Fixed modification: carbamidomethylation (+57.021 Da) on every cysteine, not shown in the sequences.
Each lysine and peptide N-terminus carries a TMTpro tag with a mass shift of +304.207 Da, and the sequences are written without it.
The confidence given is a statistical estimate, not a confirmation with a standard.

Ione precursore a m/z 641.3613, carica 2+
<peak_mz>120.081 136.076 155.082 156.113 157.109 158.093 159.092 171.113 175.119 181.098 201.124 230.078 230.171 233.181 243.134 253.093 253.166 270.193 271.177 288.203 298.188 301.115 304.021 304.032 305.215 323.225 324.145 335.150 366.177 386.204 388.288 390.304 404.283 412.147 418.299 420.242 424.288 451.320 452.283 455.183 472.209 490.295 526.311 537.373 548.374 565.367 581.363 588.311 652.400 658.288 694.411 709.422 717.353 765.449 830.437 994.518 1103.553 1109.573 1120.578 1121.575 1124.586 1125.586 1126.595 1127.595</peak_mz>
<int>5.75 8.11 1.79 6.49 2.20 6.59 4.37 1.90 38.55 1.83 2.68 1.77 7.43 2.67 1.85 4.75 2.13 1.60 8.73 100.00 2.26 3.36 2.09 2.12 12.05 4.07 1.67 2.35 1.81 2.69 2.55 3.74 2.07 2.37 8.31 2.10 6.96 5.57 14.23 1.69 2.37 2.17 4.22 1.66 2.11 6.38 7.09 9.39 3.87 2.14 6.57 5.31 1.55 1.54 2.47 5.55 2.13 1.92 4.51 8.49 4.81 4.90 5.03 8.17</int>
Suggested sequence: FIEAGGDIR (very high, 99%)
Formula: C51[13C]7H93N13[15N]2O17 | Theoretical neutral mass: 1280.7049 Da | Share of listed intensity explained: 60% | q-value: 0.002 | Source protein: Fibrinogen alpha chain (Fga, P06399) | Protein's organism: Rattus norvegicus
Matched peaks: 120.081 = F immonium; 157.109 = y1-H2O; 158.093 = y1-NH3; 175.119 = y1; 230.078 = int. GGD; 243.134 = int. IE; 270.193 = y2-H2O; 271.177 = y2-NH3; 288.203 = y2; 301.115 = int. AGGD; 305.215 = intact tag; 386.204 = y3-NH3; 424.288 = a1; 452.283 = b1; 537.373 = a2; 565.367 = b2; 588.311 = y6; 694.411 = b3; 717.353 = y7; 765.449 = b4; 830.437 = y8; 994.518 = b7

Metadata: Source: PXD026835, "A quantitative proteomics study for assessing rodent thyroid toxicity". Sampled organism(s): Rattus norvegicus. Sample conditions: strain: Wistar (RjHan:WI), male; material: liver; fraction: 1. The protease here was trypsin. Acquired on Q Exactive HF with HCD.